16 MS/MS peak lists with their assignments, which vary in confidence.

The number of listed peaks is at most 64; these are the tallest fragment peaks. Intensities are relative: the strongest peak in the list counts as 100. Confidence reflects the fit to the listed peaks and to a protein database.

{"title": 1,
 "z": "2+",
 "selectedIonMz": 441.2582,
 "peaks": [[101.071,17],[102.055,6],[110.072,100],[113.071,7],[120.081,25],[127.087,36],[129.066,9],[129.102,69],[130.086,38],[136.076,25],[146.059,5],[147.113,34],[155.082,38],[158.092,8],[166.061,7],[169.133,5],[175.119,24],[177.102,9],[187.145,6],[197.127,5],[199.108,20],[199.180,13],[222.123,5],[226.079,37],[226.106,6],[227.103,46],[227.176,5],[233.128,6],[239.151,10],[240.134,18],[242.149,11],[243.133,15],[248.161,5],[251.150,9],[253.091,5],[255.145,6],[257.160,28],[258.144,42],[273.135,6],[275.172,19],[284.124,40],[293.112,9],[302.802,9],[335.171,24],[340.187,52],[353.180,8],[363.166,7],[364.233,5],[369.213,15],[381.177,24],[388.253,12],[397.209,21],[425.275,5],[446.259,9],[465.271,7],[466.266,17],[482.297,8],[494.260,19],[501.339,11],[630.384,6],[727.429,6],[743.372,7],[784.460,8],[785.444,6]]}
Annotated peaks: 147.113 (y1) | 275.172 (y2) | 388.253 (y3) | 501.339 (y4) | 630.384 (y5) | 727.429 (y6) | 784.460 (y7) | 155.082 (b2) | 381.177 (b4) | 494.260 (b5) | 129.102 (y1-H2O) | 130.086 (y1-NH3) | 257.160 (y2-H2O) | 258.144 (y2-NH3) | 363.166 (b4-H2O) | 127.087 (a2) | 353.180 (a4) | 466.266 (a5) | 284.124 (int. GPE) | 340.187 (int. PEL) | 397.209 (int. GPEL) | 101.071 (Imm-Q) | 102.055 (Imm-E)
Match: PGPELIQK - secure
Error: +0.0 ppm; Taxon: Homo sapiens; Neutral mass: 880.502 Da; Order not shown by the fragments: none

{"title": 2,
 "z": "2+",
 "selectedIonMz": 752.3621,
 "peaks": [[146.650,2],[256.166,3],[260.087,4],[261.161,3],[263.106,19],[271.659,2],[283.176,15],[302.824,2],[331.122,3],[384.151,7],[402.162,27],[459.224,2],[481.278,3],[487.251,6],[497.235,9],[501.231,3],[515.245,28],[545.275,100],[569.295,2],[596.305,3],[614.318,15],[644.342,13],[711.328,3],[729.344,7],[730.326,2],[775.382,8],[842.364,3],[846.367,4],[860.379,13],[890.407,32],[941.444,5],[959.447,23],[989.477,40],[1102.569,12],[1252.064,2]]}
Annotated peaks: 263.106 (y2) | 545.275 (y5) | 644.342 (y6) | 775.382 (y7) | 890.407 (y8) | 989.477 (y9) | 1102.569 (y10) | 260.087 (b3) | 331.122 (b4) | 402.162 (b5) | 515.245 (b6) | 614.318 (b7) | 729.344 (b8) | 860.379 (b9) | 959.447 (b10) | 481.278 (y5-CH4SO) | 384.151 (b5-H2O) | 497.235 (b6-H2O) | 596.305 (b7-H2O) | 711.328 (b8-H2O) | 842.364 (b9-H2O) | 941.444 (b10-H2O) | 487.251 (a6) | 256.166 (int. AAI) | 283.176 (int. PGK) | 459.224 (int. IVDM)
Match: SGDAAIVDMVPGKPM[Oxidation] - secure
Error: -0.8 ppm; Neutral mass: 1502.710 Da; Order not shown by the fragments: S1-D3, P11-K13, P14-M15

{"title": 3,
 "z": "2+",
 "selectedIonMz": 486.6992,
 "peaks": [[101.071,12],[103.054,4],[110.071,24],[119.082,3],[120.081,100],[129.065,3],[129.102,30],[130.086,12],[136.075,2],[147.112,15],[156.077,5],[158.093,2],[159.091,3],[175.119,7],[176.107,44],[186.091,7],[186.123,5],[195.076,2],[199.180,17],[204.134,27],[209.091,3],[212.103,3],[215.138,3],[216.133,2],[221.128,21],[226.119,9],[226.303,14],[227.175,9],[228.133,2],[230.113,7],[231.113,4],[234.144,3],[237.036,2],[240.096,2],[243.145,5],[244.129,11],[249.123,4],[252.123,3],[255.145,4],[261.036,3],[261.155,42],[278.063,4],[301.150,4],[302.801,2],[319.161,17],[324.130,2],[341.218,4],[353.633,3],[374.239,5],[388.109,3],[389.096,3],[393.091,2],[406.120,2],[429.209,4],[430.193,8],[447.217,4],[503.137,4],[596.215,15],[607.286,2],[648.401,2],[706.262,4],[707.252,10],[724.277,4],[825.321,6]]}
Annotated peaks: 147.112 (y1) | 204.134 (y2) | 319.161 (y3) | 447.217 (y4) | 596.215 (y5) | 724.277 (y6) | 825.321 (y7) | 249.123 (b2) | 129.102 (y1-H2O) | 130.086 (y1-NH3) | 186.123 (y2-H2O) | 301.150 (y3-H2O) | 429.209 (y4-H2O) | 430.193 (y4-NH3) | 707.252 (y6-NH3) | 231.113 (b2-H2O) | 221.128 (a2) | 212.103 (int. TQ-H2O) | 230.113 (int. TQ) | 278.063 (int. QC[Methylthio]) | 393.091 (int. C[Methylthio]QN[Deamidated]) | 406.120 (int. QC[Methylthio]Q) | 101.071 (Imm-Q) | 120.081 (Imm-F)
Match: FTQC[Methylthio]QN[Deamidated]GK - secure
Error: -0.2 ppm; Taxon: Homo sapiens; Neutral mass: 971.384 Da; Order not shown by the fragments: none

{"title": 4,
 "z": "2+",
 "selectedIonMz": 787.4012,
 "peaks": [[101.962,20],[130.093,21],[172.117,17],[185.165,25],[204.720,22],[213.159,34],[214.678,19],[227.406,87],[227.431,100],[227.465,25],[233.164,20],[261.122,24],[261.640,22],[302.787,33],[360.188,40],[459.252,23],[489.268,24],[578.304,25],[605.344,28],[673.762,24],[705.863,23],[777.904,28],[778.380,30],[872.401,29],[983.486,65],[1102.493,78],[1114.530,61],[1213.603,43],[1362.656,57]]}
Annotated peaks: 983.486 (y9) | 1114.530 (y10) | 1213.603 (y11) | 261.122 (b2) | 360.188 (b3) | 459.252 (b4) | 778.380 (b7) | 777.904 (prec-H2O 2+)
Match: YPVVMSTYLGVMGR as its M+1 isotope - probable
Taxon: Homo sapiens; Neutral mass: 1572.788 Da (M+1 peak); Order not shown by the fragments: Y1-P2, S6-T7, Y8-R14

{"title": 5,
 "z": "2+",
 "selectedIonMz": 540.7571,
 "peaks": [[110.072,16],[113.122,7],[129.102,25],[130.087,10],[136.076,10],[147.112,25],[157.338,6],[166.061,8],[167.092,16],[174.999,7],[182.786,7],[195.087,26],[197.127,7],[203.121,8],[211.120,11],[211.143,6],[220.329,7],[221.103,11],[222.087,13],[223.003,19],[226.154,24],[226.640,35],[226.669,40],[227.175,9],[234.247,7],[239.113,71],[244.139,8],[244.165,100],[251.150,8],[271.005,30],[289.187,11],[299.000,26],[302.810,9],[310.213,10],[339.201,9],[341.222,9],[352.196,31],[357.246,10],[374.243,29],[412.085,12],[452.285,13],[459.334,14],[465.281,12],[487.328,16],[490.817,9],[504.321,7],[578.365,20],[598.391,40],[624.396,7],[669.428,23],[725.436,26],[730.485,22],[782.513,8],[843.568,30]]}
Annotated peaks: 147.112 (y1) | 289.187 (y3) | 598.391 (y6) | 669.428 (y7) | 782.513 (y8) | 299.000 (b2) | 412.085 (b3) | 129.102 (y1-H2O) | 130.087 (y1-NH3) | 271.005 (a2)
Match: C[Methylthio]C[Methylthio]IAPVLAAK - secure
Error: -0.3 ppm; Taxon: Homo sapiens; Neutral mass: 1079.500 Da; Order not shown by the fragments: P5-L7

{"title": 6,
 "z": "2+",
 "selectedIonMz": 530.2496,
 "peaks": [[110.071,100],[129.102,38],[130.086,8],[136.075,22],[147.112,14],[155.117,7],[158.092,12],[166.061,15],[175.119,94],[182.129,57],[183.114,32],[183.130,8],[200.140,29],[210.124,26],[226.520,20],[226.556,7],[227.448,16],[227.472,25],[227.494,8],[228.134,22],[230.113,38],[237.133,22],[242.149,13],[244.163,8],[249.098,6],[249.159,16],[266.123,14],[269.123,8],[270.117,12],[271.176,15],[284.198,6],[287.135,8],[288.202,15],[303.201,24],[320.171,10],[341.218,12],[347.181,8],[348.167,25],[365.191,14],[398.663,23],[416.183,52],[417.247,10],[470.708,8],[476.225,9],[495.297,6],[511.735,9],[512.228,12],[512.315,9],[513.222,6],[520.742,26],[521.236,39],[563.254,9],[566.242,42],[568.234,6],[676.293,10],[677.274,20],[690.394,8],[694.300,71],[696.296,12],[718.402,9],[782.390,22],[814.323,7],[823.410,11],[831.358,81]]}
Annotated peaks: 175.119 (y1) | 417.247 (y3) | 566.242 (y4) | 694.300 (y5) | 831.358 (y6) | 416.183 (y6 2+) | 228.134 (b2) | 365.191 (b3) | 158.092 (y1-NH3) | 287.135 (y2-NH3) | 676.293 (y5-H2O) | 677.274 (y5-NH3) | 210.124 (b2-H2O) | 347.181 (b3-H2O) | 348.167 (b3-NH3) | 476.225 (b4-NH3) | 200.140 (a2) | 520.742 (prec-H2O 2+) | 521.236 (prec-NH3 2+) | 237.133 (int. VH) | 266.123 (int. HQ) | 110.071 (Imm-H)
Match: QVHQC[Methylthio]IER as its M+1 isotope - secure
Taxon: Homo sapiens; Neutral mass: 1058.485 Da (M+1 peak); Order not shown by the fragments: Q1-V2, I6-E7

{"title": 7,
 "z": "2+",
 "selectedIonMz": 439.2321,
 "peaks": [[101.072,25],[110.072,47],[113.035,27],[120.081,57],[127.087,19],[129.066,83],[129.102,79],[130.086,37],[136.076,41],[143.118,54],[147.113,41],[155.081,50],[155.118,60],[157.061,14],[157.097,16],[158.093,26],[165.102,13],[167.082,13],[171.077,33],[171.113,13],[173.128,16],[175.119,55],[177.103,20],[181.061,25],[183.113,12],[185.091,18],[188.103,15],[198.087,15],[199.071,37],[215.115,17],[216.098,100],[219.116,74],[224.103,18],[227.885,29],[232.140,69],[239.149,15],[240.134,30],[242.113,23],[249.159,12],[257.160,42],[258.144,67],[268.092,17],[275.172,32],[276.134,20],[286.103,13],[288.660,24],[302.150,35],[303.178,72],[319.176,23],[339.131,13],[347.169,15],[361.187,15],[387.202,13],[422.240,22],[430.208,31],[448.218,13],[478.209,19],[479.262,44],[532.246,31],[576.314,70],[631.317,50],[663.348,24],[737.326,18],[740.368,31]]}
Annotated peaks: no ion series assigned
Match: none found
Neutral mass: 876.450 Da

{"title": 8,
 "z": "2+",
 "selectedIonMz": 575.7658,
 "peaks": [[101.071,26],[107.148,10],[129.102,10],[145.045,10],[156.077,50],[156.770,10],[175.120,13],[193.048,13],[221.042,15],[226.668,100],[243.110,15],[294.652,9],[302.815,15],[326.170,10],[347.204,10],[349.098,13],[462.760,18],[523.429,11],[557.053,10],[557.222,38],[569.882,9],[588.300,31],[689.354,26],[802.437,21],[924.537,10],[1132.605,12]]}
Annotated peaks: 588.300 (y5) | 294.652 (y5 2+) | 689.354 (y6) | 802.437 (y7) | 221.042 (b2) | 349.098 (b3) | 129.102 (y1-H2O) | 193.048 (a2) | 101.071 (Imm-Q)
Match: C[Methylthio]AQITPEQSK - probable
Error: +1.1 ppm; Neutral mass: 1149.517 Da; Order not shown by the fragments: C1-A2, P6-K10

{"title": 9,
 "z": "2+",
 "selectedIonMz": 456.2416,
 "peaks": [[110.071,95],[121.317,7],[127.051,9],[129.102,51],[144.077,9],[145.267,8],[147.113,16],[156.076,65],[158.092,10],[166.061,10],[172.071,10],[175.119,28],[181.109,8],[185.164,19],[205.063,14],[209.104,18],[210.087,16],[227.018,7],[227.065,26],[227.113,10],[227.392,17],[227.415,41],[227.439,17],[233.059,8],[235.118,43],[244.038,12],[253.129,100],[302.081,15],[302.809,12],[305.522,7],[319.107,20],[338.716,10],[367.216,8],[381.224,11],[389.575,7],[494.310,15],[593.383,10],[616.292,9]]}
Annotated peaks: 156.076 (y1) | 253.129 (y2) | 381.224 (y3) | 494.310 (y4) | 593.383 (y5) | 172.071 (b2) | 319.107 (b3) | 235.118 (y2-H2O) | 302.081 (b3-NH3) | 144.077 (a2) | 205.063 (int. GM[Oxidation]) | 110.071 (Imm-H)
Match: NGM[Oxidation]VLKPH - secure
Error: -0.9 ppm; Taxon: Homo sapiens; Neutral mass: 910.469 Da; Order not shown by the fragments: N1-G2

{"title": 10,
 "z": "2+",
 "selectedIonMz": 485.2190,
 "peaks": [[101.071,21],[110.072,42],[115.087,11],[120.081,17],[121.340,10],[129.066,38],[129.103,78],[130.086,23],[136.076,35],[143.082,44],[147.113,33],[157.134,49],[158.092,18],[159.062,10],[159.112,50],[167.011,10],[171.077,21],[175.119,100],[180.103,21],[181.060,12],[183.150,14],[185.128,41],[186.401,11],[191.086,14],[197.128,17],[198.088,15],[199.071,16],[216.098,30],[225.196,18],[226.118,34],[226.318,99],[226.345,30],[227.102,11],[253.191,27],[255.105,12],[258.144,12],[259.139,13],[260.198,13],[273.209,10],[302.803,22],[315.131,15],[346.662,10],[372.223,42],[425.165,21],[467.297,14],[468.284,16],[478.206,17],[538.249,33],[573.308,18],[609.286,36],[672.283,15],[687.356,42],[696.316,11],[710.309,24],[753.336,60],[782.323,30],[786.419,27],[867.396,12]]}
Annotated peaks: 175.119 (y1) | 425.165 (y3) | 538.249 (y4) | 609.286 (y5) | 696.316 (y6) | 753.336 (y7) | 216.098 (b2) | 158.092 (y1-NH3) | 259.139 (y2-NH3) | 198.088 (b2-H2O) | 199.071 (b2-NH3)
Match: TNGSALC[Methylthio]TR as its M+1 isotope - secure
Taxon: Homo sapiens; Neutral mass: 968.423 Da (M+1 peak); Order not shown by the fragments: T1-N2, C7-T8

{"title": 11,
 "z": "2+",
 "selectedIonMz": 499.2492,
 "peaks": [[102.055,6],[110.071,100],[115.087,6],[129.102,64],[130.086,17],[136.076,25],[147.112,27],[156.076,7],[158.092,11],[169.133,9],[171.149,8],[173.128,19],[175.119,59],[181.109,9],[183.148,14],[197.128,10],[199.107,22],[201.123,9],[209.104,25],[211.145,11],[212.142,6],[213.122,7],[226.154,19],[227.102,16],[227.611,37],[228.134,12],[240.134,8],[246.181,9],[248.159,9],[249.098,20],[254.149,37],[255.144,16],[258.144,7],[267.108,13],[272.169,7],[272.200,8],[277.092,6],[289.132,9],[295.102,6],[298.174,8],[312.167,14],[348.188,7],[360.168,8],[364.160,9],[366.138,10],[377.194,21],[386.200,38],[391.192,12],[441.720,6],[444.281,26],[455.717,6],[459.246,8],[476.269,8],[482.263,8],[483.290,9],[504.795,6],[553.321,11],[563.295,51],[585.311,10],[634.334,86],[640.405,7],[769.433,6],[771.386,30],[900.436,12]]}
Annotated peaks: 175.119 (y1) | 377.194 (y3) | 476.269 (y4) | 563.295 (y5) | 634.334 (y6) | 771.386 (y7) | 386.200 (y7 2+) | 900.436 (y8) | 227.102 (b2) | 364.160 (b3) | 158.092 (y1-NH3) | 289.132 (y2-NH3) | 360.168 (y3-NH3) | 441.720 (y8-H2O 2+) | 199.107 (a2) | 181.109 (int. HA-CO) | 209.104 (int. HA) | 240.134 (int. ASV-H2O) | 249.098 (int. EH-H2O) | 258.144 (int. ASV) | 267.108 (int. EH) | 102.055 (Imm-E) | 110.071 (Imm-H)
Match: PEHASVAMR - secure
Error: +2.8 ppm; Taxon: Homo sapiens; Neutral mass: 996.484 Da; Order not shown by the fragments: A7-M8

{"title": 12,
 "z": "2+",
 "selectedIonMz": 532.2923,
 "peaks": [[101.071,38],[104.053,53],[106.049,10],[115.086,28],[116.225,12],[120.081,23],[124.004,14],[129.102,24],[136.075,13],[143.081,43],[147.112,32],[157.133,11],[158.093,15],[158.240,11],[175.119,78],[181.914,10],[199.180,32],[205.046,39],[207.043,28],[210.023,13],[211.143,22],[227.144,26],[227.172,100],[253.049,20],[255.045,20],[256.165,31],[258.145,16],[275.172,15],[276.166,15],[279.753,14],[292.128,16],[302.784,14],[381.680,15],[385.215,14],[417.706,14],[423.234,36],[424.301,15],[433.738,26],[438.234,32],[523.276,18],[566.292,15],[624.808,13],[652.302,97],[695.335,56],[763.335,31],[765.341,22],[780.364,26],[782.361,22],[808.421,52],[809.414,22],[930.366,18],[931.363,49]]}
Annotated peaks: 147.112 (y1) | 275.172 (y2) | 438.234 (y3) | 566.292 (y4) | 695.335 (y5) | 808.421 (y6) | 143.081 (b2) | 256.165 (b3) | 129.102 (y1-H2O) | 258.145 (y2-NH3) | 115.086 (a2) | 101.071 (Imm-Q) | 136.075 (Imm-Y)
Match: AALLEQYQK - secure
Error: -0.9 ppm; Taxon: Homo sapiens; Neutral mass: 1062.570 Da; Order not shown by the fragments: none

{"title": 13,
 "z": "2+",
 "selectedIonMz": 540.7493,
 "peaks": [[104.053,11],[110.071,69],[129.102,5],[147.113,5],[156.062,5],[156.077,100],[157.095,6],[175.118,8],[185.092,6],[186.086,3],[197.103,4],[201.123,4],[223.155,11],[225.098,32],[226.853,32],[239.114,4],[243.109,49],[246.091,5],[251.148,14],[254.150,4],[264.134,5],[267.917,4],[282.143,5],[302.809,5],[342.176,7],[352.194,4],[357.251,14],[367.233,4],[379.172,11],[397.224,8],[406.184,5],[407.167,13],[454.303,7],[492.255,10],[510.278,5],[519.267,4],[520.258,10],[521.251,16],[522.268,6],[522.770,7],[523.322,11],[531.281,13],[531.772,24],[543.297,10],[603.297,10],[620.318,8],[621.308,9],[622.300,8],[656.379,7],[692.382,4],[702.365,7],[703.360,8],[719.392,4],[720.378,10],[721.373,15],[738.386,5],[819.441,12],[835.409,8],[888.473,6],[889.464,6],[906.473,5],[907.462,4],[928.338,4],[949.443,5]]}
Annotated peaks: 175.118 (y1) | 521.251 (y4) | 620.318 (y5) | 721.373 (y6) | 835.409 (y7) | 949.443 (y8) | 246.091 (b2) | 603.297 (y5-NH3) | 703.360 (y6-H2O) | 104.053 (Imm-M)
Match: MNNTVNTMR - probable
Error: -1.1 ppm; Taxon: Homo sapiens; Neutral mass: 1079.484 Da; Order not shown by the fragments: N6-M8

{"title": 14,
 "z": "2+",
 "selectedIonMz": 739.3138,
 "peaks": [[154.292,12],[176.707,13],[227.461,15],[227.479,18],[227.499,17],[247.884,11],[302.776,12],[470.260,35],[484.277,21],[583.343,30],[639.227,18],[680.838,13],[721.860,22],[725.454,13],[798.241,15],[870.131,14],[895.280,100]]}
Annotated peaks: 798.241 (y7) | 895.280 (y8) | 470.260 (b5) | 583.343 (b6)
Match: AIVDALPPPC[Methylthio]ESAC[Methylthio] - uncertain
Neutral mass: 1476.613 Da

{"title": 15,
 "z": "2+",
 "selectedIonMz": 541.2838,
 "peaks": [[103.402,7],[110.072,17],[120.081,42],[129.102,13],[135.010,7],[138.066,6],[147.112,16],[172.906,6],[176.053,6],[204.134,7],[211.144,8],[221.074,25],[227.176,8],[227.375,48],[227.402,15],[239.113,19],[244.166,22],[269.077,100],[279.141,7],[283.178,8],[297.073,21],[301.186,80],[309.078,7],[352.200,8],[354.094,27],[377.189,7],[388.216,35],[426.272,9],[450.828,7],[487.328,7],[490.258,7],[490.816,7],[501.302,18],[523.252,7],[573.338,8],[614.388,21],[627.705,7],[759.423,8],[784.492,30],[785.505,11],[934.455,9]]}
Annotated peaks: 147.112 (y1) | 204.134 (y2) | 301.186 (y3) | 388.216 (y4) | 501.302 (y5) | 614.388 (y6) | 784.492 (y8) | 297.073 (b2) | 354.094 (b3) | 934.455 (b9) | 129.102 (y1-H2O) | 283.178 (y3-H2O) | 269.077 (a2) | 227.176 (int. LL) | 120.081 (Imm-F)
Match: C[Methylthio]FGLLLSPGK as its M+1 isotope - secure
Taxon: Homo sapiens; Neutral mass: 1080.553 Da (M+1 peak); Order not shown by the fragments: C1-F2

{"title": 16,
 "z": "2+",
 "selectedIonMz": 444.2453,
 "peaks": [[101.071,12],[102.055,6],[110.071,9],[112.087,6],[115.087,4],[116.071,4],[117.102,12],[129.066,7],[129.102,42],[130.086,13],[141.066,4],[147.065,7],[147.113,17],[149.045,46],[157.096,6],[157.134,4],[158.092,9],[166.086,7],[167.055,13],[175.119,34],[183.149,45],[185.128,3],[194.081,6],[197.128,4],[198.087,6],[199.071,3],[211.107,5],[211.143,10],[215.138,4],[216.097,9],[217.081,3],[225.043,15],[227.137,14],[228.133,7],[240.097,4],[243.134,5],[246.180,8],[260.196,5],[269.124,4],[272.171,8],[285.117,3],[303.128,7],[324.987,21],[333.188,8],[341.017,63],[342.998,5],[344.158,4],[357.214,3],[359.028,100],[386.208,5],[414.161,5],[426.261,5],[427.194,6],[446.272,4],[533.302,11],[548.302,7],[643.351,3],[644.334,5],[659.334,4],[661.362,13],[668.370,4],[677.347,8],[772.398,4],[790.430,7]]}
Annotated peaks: 147.113 (y1) | 246.180 (y2) | 548.302 (y5) | 677.347 (y6) | 790.430 (y7) | 211.143 (b2) | 129.102 (y1-H2O) | 130.086 (y1-NH3) | 357.214 (y3-NH3) | 659.334 (y6-H2O) | 183.149 (a2) | 101.071 (Imm-Q) | 102.055 (Imm-E)
Match: PLESSQVK - favoured
Neutral mass: 886.476 Da

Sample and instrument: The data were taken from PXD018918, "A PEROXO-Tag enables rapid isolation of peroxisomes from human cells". Source species: Homo sapiens. The study introduces a peroxisome-targeted 3XHA epitope tag (PEROXO-Tag) and an anti-HA immunoprecipitation workflow for rapid isolation of peroxisomes from HEK293T cells, characterised by proteomics. Sample conditions: strain: HEK293T; material: whole-cell lysate; extract: none (whole-cell digest); pool: Control-PEROXO and HA-PEROXO cells combined, high pH fractionated. The proteins had been digested by trypsin. Instrument used: Q Exactive HF-X.